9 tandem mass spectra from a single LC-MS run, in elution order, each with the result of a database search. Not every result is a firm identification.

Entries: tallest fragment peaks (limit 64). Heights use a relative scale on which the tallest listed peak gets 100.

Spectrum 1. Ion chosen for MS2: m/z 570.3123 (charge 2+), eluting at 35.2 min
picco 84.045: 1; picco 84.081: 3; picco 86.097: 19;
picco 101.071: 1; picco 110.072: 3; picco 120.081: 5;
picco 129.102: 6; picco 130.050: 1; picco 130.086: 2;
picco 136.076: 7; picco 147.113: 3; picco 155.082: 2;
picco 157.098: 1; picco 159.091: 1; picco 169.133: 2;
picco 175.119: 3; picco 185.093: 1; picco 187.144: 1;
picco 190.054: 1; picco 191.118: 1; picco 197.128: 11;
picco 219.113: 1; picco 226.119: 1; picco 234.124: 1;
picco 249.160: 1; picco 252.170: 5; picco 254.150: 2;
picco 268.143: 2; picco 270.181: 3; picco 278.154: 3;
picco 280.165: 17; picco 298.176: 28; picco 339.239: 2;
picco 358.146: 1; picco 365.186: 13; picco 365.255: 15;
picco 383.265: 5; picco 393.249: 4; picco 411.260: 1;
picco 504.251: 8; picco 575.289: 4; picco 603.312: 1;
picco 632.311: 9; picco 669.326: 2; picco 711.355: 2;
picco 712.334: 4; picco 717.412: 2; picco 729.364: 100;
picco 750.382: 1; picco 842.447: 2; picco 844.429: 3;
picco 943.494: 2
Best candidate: [Delta:H(2)C(2)]-LGTIPGAGGSQR - fairly high, 85%
Mods: an acetaldehyde adduct on the N-terminus | Monoisotopic mass: 1138.6095 Da | Matched intensity: 75%
Peak labels:
84.05: imm(Q-NH3)
86.10: imm(L/I)
101.07: imm(Q)
155.08: int PG
169.13: a2
175.12: y1
197.13: b2
226.12: int PGA
270.18: a3
280.17: b3-H2O
298.18: b3
365.19: y8 2+
383.27: a4
393.25: b4-H2O
411.26: b4
504.25: y5
575.29: y6
632.31: y7
711.36: y8-H2O
712.33: y8-NH3
729.36: y8
842.45: y9
943.49: y10

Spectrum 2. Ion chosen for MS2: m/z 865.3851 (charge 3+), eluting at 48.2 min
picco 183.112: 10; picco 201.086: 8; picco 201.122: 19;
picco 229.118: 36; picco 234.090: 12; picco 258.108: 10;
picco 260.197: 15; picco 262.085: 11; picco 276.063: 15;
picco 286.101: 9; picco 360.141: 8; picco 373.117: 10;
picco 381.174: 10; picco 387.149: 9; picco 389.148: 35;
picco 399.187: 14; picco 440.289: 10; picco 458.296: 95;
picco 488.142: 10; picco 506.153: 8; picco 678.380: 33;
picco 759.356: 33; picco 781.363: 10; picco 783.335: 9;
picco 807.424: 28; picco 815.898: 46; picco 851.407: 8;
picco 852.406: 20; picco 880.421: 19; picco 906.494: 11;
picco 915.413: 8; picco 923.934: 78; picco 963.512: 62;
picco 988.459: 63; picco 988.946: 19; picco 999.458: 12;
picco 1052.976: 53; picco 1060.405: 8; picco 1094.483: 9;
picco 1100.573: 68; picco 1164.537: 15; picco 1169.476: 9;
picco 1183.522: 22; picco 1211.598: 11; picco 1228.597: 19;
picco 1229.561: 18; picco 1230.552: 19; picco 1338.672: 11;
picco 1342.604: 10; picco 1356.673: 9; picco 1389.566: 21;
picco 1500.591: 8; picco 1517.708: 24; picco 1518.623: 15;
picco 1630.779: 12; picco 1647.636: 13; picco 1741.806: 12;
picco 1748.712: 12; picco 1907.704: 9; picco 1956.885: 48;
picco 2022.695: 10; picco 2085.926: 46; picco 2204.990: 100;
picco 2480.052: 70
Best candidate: IDC[Carbamidomethyl]TEESELC[Carbamidomethyl]Q[Deamidated]QHGVEGYPTLK - low, 60% / IDC[Carbamidomethyl]TEESELC[Carbamidomethyl]QQ[Deamidated]HGVEGYPTLK - low, 40%
Localization is not certain.
Peak labels (top candidate):
201.12: a2
229.12: b2
234.09: int C[Carbamidomethyl]T-CO
258.11: int Q[Deamidated]Q
260.20: y2
262.09: int C[Carbamidomethyl]T
276.06: int DC[Carbamidomethyl]
360.14: int TEE
389.15: b3
440.29: y4-H2O
458.30: y4
506.15: int DC[Carbamidomethyl]TE
678.38: y6
759.36: y13 2+
807.42: y7
815.90: y14 2+
880.42: y15 2+
906.49: y8
915.41: y16-NH3 2+
923.93: y16 2+
963.51: y9
988.46: y17 2+
1052.98: y18 2+
1060.41: b18-NH3 2+
1094.48: y19-H2O 2+
1100.57: y10
1183.52: y20 2+
1211.60: y11-NH3
1517.71: y13
1630.78: y14
1741.81: y15-H2O

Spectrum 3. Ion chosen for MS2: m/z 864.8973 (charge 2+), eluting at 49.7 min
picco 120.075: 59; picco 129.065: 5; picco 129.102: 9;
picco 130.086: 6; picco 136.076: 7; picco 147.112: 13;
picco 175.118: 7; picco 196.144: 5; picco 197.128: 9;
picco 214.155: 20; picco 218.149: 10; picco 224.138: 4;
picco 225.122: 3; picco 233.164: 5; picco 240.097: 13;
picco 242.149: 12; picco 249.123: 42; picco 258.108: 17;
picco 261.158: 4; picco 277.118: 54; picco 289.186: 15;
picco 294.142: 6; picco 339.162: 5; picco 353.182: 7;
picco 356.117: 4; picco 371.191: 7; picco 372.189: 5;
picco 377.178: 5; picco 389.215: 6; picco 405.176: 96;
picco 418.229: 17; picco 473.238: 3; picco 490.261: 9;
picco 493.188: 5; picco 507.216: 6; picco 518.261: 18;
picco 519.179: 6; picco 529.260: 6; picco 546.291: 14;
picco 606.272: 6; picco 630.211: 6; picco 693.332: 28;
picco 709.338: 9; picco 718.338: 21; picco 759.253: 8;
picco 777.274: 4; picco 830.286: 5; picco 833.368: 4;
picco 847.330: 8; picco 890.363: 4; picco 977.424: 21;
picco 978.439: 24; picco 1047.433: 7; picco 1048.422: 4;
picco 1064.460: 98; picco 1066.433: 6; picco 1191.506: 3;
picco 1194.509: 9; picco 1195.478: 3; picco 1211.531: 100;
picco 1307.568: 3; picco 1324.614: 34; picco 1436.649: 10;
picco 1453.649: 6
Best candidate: FEQLFSN[Ammonia-loss]GNYQEAAK - very low, 35% / FEQLFSNGN[Ammonia-loss]YQEAAK - very low, 35%
Localization is not certain.
Peak labels (top candidate):
129.10: y1-H2O
130.09: y1-NH3
136.08: imm(Y)
147.11: y1
214.16: int QL-CO
218.15: y2
233.16: int LF-CO
240.10: int EQ-H2O
242.15: int QL
249.12: a2
258.11: int EQ
261.16: int LF
277.12: b2
289.19: y3
353.18: int EQL-H2O
356.12: int SN[Ammonia-loss]GN
371.19: int EQL
377.18: a3
389.22: int QLF
405.18: b3
418.23: y4
490.26: a4
518.26: b4
529.26: y5-NH3
546.29: y5
606.27: y11 2+
977.42: y9
1047.43: y10-NH3
1064.46: y10
1194.51: y11-NH3
1211.53: y11
1324.61: y12

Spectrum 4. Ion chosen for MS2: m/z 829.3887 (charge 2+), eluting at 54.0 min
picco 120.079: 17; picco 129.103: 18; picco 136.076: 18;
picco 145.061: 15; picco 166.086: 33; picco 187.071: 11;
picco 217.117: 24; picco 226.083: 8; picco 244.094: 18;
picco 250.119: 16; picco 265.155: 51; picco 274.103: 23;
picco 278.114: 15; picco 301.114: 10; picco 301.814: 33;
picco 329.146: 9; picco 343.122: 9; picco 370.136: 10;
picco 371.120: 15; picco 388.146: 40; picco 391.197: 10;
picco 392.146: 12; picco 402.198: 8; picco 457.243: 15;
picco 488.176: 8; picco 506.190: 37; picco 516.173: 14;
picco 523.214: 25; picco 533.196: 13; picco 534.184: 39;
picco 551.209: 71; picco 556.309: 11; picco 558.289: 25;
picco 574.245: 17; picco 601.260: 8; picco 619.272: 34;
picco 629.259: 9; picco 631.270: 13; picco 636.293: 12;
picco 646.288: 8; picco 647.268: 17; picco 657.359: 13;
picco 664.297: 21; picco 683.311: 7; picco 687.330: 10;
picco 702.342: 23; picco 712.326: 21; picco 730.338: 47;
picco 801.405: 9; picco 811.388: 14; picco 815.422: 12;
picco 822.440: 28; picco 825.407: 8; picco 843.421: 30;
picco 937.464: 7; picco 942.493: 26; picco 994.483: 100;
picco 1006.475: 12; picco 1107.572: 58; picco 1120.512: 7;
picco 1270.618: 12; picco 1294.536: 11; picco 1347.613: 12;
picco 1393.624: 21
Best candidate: SGENYIGDTKGDGVVF - high, 99%
Mods: none | Monoisotopic mass: 1656.7631 Da | Matched intensity: 60%
Peak labels:
120.08: imm(F)
136.08: imm(Y)
145.06: b2
166.09: y1
187.07: int GE
226.08: int EN-H2O
244.09: int EN
250.12: int NY-CO
265.16: y2
274.10: b3
278.11: int NY
301.11: int GEN
329.15: int GDGV
370.14: b4-H2O
371.12: b4-NH3
388.15: b4
391.20: int NYI
402.20: int GDTK
523.21: a5
533.20: b5-H2O
534.18: b5-NH3
551.21: b5
619.27: b12 2+
646.29: b6-H2O
647.27: b6-NH3
664.30: b6
822.44: y8
937.46: y9
994.48: y10
1107.57: y11
1270.62: y12
1393.62: b14

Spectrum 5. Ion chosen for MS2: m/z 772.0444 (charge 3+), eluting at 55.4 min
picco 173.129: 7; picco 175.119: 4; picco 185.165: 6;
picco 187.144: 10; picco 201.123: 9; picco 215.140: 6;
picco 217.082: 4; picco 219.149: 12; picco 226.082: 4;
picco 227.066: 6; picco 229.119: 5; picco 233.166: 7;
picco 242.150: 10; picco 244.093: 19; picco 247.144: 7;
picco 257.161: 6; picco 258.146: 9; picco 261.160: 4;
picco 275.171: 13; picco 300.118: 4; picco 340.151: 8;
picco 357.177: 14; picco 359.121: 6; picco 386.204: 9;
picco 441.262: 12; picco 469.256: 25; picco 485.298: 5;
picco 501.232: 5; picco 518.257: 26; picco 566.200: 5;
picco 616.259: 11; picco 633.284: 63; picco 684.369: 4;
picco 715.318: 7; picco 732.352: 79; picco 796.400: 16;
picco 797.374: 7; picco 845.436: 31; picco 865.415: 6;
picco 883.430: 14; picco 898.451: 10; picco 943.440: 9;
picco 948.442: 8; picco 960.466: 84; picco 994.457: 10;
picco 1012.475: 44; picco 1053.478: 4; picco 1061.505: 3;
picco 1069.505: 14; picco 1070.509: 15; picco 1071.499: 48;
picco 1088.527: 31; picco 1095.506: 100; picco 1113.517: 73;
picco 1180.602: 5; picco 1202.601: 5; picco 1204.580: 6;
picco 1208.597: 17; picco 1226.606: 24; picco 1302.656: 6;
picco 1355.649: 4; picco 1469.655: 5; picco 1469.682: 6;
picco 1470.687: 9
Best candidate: FLAHPTESETLQDLVN[Deamidated]NEQK - fairly high, 95%
Mods: deamidation on N16 | Monoisotopic mass: 2313.1125 Da | Matched intensity: 86%
Peak labels:
187.14: int TL-CO
201.12: int DL-CO
215.14: int TL
217.08: int ES
229.12: int DL
233.17: a2
242.15: int LQ
244.09: int QD
257.16: y2-H2O
258.15: y2-NH3
261.16: b2
275.17: y2
357.18: int LQD
359.12: int N[Deamidated]NE
386.20: y3-H2O
441.26: a4
469.26: b4
501.23: y4-NH3
518.26: y4
616.26: y5-NH3
633.28: y5
732.35: y6
796.40: b7
845.44: y7
865.42: b8-H2O
883.43: b8
943.44: y8-NH3
960.47: y8
994.46: b9-H2O
1012.48: b9
1070.51: y9-H2O
1071.50: y9-NH3
1088.53: y9
1095.51: b10-H2O
1113.52: b10
1208.60: b11-H2O
1226.61: b11
1302.66: y11
1469.68: b13
1470.69: b13 isotope

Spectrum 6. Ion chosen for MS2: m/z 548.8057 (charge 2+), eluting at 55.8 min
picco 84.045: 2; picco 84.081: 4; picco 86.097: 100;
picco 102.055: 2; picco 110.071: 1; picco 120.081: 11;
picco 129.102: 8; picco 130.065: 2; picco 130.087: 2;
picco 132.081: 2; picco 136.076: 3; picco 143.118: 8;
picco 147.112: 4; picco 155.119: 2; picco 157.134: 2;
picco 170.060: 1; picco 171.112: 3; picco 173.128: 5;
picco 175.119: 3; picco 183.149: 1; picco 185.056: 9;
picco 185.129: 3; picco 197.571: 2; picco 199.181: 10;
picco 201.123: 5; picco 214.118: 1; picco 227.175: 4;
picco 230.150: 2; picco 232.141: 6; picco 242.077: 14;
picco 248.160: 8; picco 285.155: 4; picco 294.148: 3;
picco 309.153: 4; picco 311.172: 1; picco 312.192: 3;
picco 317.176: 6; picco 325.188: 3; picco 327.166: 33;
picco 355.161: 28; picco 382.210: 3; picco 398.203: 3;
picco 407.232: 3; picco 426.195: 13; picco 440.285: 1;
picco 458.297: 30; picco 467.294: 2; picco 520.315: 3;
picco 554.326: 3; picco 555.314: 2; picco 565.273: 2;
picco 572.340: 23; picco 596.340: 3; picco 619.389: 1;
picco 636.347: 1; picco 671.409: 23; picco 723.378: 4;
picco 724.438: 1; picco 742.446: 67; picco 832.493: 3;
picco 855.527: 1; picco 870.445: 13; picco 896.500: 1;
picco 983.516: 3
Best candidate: SN[Ammonia-loss]GIAVNPLTK - medium, 75%
Peak labels:
84.08: imm(K-NH3)
86.10: imm(L/I)
129.10: y1-H2O
130.09: y1-NH3
143.12: int GI-CO
147.11: y1
157.13: int IA-CO
171.11: int GI
185.06: b2
185.13: int IA
214.12: int VN
230.15: y2-H2O
242.08: b3
248.16: y2
285.16: int AVN
311.17: int VNP
312.19: int PLT
325.19: int NPL
327.17: a4
355.16: b4
382.21: int AVNP
398.20: a5
426.20: b5
440.29: y4-H2O
458.30: y4
554.33: y5-H2O
555.31: y5-NH3
572.34: y5
671.41: y6
724.44: y7-H2O
742.45: y7
855.53: y8

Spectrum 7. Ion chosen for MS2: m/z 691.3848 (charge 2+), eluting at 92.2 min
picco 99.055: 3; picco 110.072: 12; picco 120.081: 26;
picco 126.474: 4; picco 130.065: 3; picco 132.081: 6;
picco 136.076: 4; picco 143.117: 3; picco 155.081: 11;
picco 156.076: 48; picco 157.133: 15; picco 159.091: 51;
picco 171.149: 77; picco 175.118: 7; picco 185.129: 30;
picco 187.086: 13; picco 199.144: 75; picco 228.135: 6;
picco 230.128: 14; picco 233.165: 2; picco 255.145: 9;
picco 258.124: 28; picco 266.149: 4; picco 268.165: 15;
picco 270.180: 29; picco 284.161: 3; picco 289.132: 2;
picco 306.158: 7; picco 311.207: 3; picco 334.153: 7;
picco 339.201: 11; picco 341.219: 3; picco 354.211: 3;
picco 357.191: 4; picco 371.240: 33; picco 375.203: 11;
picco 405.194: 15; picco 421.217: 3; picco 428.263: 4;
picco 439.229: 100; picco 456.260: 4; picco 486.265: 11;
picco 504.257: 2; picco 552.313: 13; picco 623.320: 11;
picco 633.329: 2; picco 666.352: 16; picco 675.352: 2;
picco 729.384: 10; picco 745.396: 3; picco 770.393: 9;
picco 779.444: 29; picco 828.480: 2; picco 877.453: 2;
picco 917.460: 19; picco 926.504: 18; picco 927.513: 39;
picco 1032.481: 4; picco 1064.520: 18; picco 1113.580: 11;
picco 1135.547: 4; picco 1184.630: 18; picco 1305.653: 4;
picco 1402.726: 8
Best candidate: VVAWFLNLPSVH - high, 99%
Mods: none | Monoisotopic mass: 1380.7554 Da | Matched intensity: 64%
Peak labels:
110.07: imm(H)
120.08: imm(F)
156.08: y1
159.09: imm(W)
171.15: a2
199.14: b2
228.14: int LN
230.13: int AW-CO
255.15: y2
258.12: int AW
266.15: int PSV-H2O
270.18: b3
284.16: int PSV
306.16: int WF-CO
334.15: int WF
341.22: int LNL
357.19: int VAW
375.20: int FLN
405.19: int AWF
421.22: y4-H2O
428.26: a4
439.23: y4
456.26: b4
504.26: int VAWF
552.31: y5
666.35: y6
779.44: y7
926.50: y8

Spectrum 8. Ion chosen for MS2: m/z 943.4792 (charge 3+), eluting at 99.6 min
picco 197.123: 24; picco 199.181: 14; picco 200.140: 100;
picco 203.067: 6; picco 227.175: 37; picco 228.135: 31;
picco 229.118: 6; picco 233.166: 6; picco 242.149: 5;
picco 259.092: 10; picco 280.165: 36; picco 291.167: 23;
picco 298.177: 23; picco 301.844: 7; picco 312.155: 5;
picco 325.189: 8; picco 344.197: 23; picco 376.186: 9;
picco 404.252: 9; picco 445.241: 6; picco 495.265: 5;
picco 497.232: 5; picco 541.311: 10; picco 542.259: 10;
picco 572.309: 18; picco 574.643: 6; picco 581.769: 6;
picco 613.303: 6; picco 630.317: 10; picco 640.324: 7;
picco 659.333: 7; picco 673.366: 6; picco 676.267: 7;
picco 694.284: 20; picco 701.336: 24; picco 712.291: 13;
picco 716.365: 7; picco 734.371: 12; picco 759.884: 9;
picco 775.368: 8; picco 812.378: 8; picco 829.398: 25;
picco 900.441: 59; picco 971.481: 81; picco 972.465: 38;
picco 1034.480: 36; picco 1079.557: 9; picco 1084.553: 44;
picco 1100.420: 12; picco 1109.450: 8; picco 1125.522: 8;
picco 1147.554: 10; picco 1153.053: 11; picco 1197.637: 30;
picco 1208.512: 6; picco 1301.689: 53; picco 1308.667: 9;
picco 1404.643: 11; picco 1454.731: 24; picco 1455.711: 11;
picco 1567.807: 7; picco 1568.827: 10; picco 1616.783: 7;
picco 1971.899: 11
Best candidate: NLPSIFNATSTDIEQLLAAQC[Carbamidomethyl]HIGSK - high, 99%
Mods: carbamidomethylation on C21 | Monoisotopic mass: 2827.4174 Da | Matched intensity: 55%
Peak labels:
199.18: int LL-CO
200.14: a2
227.18: int LL
228.14: b2
229.12: int DI
242.15: int QL
280.17: int LPS-H2O
291.17: y3
298.18: int LPS
325.19: b3
404.25: y4
541.31: y5
701.34: y6
812.38: y7-NH3
829.40: y7
900.44: y8
971.48: y9
1084.55: y10
1197.64: y11
1308.67: y12-NH3
1454.73: y13
1567.81: y14

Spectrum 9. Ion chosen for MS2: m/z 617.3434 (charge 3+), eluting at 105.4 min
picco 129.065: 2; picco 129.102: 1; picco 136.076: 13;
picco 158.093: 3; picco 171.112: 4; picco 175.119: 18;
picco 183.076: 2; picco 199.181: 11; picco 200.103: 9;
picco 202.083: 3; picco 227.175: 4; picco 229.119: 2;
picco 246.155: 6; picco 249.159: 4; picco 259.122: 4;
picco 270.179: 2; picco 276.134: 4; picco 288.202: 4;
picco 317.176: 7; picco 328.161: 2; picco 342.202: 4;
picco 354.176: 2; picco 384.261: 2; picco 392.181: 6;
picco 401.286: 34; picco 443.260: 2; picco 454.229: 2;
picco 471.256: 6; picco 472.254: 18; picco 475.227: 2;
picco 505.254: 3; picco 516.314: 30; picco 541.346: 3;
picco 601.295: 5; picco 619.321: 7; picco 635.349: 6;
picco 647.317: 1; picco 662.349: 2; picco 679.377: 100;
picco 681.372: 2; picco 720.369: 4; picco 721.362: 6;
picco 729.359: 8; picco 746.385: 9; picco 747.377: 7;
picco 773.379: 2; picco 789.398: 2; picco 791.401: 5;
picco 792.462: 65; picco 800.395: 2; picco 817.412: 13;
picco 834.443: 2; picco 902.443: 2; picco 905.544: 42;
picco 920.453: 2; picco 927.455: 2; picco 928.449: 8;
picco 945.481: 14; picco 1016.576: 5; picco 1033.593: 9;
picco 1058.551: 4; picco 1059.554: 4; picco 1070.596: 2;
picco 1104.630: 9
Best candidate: IGVSNFQAQLLYDLLR - high, 99%
Mods: none | Monoisotopic mass: 1849.0098 Da | Matched intensity: 83%
Peak labels:
136.08: imm(Y)
158.09: y1-NH3
171.11: b2
175.12: y1
199.18: int LL-CO
200.10: int QA
202.08: int SN
227.18: int LL
229.12: int DL
270.18: b3
276.13: int FQ
288.20: y2
328.16: int QAQ
342.20: int DLL
384.26: y3-NH3
392.18: int LYD
401.29: y3
443.26: a5
454.23: b5-NH3
471.26: b5
475.23: int FQAQ
516.31: y4
601.30: b6-NH3
662.35: y5-NH3
679.38: y5
681.37: y11-H2O 2+
729.36: b7-NH3
746.39: b7
792.46: y6
800.40: b8-NH3
817.41: b8
905.54: y7
927.46: b9-H2O
928.45: b9-NH3
945.48: b9
1016.58: y8-NH3
1033.59: y8
1058.55: b10
1059.55: b10 isotope
1104.63: y9

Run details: The sample analysed here came from Sordaria macrospora. Sample details: strain: R19027 (wild type); genotype: wild type; genome: PRJNA391581; material: mycelium; time: 7 days; medium: BMM liquid medium; method: trypsin digestion, pH 8. enzyme=trypsin.